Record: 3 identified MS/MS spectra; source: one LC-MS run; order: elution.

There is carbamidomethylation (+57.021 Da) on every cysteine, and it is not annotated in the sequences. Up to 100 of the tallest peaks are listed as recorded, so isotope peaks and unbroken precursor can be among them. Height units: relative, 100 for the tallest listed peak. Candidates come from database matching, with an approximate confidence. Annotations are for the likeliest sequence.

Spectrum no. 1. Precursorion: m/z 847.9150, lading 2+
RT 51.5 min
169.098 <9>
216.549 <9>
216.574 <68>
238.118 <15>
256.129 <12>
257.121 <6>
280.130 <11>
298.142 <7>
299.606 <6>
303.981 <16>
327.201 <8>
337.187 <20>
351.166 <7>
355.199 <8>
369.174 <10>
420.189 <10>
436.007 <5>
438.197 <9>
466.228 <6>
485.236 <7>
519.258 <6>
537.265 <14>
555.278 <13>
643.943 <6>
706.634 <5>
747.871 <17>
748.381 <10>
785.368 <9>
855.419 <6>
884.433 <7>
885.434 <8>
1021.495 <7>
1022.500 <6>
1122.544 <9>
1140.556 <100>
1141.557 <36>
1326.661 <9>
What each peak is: 1140.556 (y11), 1141.557 (y11 iso1), 747.871 (y15^2), 238.118 (internal PAS-H2O), 537.265 (b6-H2O), 555.278 (b6), 256.129 (internal PAS), 280.130 (b3-H2O), 369.174 (b4), 1122.544 (y11-H2O), 438.197 (b5-H2O), 1326.661 (y13), 169.098 (internal AP), 355.199 (internal PASV), 351.166 (b4-H2O), 485.236 (y4), 298.142 (b3), 257.121 (y2), 855.419 (y8)
Putative IDs: {"EAPASVPSTEAAVEVHT": "90%"}
Mass error: -0.3 ppm | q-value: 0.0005 | Organism: Danio rerio | Measured neutral mass: 1693.815 Da | Order not fixed by the main ion series: E1-A2, S5-V6, P7-T9, E10-V13, E14-V15, H16-T17

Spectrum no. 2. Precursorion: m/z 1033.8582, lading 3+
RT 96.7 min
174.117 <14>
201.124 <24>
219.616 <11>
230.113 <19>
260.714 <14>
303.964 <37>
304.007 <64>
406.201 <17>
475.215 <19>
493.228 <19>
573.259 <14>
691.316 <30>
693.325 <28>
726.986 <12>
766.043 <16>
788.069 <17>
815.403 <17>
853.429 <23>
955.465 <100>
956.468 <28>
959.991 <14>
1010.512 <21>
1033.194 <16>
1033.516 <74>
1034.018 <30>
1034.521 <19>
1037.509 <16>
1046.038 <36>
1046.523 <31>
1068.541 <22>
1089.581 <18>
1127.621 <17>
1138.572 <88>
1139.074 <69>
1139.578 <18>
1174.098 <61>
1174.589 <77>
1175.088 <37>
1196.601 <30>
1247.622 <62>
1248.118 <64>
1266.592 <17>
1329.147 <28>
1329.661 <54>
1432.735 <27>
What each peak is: 955.465 (y9), 1138.572 (y22^2), 1139.074 (y22^2 iso1), 1248.118 (y24^2 iso1), 1247.622 (y24^2), 1174.098 (y23^2), 1046.038 (y20^2), 1196.601 (y11), 1329.147 (y25^2), 956.468 (y9 iso1), 1432.735 (y13), 201.124 (b2), 1068.541 (y10), 1010.512 (y19^2), 493.228 (internal SIEY), 1139.578 (y22^2 iso2), 1037.509 (y20-NH3^2), 959.991 (y18^2)
Putative IDs: {"LSIEYFAGQATTLSGQHVQLPGGSFAYTR": "90%"}
Mass error: +2.1 ppm | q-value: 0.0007 | Organism: Danio rerio | Measured neutral mass: 3098.553 Da | Order not fixed by the main ion series: L1-S2, I3-E4, G8-Q9, T12-Q16, H17-V18, P21-R29

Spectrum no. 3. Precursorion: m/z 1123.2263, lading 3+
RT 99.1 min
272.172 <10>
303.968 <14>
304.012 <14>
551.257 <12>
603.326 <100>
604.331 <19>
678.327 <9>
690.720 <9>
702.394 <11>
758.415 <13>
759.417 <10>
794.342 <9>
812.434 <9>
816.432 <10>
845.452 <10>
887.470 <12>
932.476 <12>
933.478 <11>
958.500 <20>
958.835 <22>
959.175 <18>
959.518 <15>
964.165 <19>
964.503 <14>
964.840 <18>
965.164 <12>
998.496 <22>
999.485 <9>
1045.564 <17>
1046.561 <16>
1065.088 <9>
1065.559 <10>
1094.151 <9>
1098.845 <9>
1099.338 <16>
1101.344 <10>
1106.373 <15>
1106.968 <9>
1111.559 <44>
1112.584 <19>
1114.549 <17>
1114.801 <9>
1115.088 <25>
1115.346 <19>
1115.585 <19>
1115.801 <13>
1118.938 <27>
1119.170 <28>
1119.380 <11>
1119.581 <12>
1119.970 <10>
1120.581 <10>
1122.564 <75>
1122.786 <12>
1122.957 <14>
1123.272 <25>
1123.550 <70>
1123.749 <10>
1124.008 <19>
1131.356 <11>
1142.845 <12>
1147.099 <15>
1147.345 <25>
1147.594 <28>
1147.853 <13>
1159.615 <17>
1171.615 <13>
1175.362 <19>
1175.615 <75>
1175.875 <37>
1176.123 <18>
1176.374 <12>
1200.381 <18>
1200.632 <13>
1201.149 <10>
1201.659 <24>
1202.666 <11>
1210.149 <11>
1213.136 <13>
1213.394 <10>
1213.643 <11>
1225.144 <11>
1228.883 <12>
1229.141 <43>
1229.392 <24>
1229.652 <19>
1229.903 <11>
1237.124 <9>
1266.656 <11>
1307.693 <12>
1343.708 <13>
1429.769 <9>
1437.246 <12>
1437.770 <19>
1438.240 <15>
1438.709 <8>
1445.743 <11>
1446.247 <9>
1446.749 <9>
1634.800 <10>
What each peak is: 603.326 (y5), 1111.559 (b10), 998.496 (b9), 958.500 (y9), 604.331 (y5 iso1), 887.470 (y8), 1307.693 (b12), 702.394 (y6), 272.172 (y2), 816.432 (y7), 812.434 (b7)
Putative IDs: {"NVRDDLVADIPVVEVVSDEETDAANVPFSPR": "90%"}
Mass error: -0.3 ppm | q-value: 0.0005 | Organism: Danio rerio | Measured neutral mass: 3366.657 Da | Order not fixed by the main ion series: N1-V7, A8-D9, P11-V12, V13-D22, P27-S29, P30-R31

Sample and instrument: Sample origin: Danio rerio. Recorded for this sample: material: photoreceptor outer segments (retina); genotype: wild type sibling; time: adult, 5 months; extract: sucrose gradient enriched outer segments. Cleavage enzyme: trypsin. Setup: Q Exactive HF, HCD.